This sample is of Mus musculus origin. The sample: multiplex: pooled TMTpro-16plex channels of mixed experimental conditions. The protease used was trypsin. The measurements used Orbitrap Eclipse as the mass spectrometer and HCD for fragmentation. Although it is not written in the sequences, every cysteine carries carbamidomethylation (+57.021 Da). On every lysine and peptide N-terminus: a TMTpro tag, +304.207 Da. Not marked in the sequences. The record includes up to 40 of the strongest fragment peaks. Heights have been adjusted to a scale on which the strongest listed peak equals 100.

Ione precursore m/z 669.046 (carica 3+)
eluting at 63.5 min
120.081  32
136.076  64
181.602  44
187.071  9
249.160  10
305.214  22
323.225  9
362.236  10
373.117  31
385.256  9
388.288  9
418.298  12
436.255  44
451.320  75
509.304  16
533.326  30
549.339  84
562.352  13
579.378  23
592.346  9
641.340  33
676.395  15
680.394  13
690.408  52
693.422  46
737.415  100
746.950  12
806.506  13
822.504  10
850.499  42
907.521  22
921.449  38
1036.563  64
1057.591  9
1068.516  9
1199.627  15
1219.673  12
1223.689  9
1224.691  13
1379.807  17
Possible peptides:
- LDFGIGEYINQK [99%]
Modified residues: only the fixed ones
Matched intensity: 57%
Backbone bonds with an ion: 11 of 11
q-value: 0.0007
Protein match: Reticulophagy regulator 1 (Retreg1, Q8VE91)
Protein positions: 236-247
Organism: Mus musculus
Matched peaks:
mz,ion
120.081,imm(F)
136.076,imm(Y)
187.071,GE internal
305.214,cleaved tag
418.298,b1
451.320,y1
533.326,b2
562.352,y2-NH3
579.378,y2
676.395,y3-NH3
680.394,b3
693.422,y3
737.415,b4
806.506,y4
822.504,a5
850.499,b5
907.521,b6
1036.563,b7
1199.627,b8